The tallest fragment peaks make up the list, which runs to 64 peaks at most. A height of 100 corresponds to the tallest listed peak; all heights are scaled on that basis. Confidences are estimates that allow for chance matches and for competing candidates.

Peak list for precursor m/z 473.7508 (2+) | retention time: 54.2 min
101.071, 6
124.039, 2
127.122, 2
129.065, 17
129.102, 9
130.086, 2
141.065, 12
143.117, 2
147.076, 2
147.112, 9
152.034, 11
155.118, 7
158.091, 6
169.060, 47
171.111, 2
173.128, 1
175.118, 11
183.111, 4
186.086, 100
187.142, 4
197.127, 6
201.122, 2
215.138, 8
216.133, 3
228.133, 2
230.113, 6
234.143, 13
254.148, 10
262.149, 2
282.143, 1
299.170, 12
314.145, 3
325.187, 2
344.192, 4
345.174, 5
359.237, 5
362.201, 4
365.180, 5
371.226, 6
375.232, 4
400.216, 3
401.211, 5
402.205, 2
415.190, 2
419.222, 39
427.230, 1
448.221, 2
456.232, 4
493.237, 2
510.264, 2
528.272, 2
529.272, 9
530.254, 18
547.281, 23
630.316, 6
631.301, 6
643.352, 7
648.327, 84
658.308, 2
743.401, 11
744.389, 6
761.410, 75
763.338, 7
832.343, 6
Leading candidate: GQLTQGQSK, almost certain
Modified residues: none
Molecular formula: C38H67N13O15
Mass error: -1.0 ppm
Intensity explained: 79%
Species: Vibrio cholerae
Observed mass: 945.487 Da
Interpreted peaks: [(101.071, "immonium Q"), (129.102, "y1-H2O"), (130.086, "y1-NH3"), (147.112, "y1"), (158.091, "a2"), (169.060, "b2-NH3"), (186.086, "b2"), (187.142, "int LT-CO"), (197.127, "int LT-H2O"), (215.138, "int LT"), (216.133, "y2-H2O"), (230.113, "int TQ"), (234.143, "y2"), (282.143, "b3-NH3"), (299.170, "b3"), (314.145, "int QGQ"), (344.192, "y3-H2O"), (345.174, "y3-NH3"), (362.201, "y3"), (400.216, "b4"), (401.211, "y4-H2O"), (415.190, "int TQGQ"), (419.222, "y4"), (510.264, "b5-H2O"), (528.272, "b5"), (529.272, "y5-H2O"), (530.254, "y5-NH3"), (547.281, "y5"), (630.316, "y6-H2O"), (631.301, "y6-NH3"), (648.327, "y6"), (743.401, "y7-H2O"), (744.389, "y7-NH3"), (761.410, "y7")]

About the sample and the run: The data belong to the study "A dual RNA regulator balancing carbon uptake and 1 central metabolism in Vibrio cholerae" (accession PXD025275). The sample under study is from Vibrio cholerae O1 biovar El Tor str. N16961. Sample conditions: material: cell lysate immunoprecipitate; genotype: wild type with SPA-tagged vcdP over-expression plasmid; treatment: anti-FLAG pull-down; medium: LB; time: mid-log phase. The protease here was trypsin. Run on Q Exactive Plus, fragmented with HCD.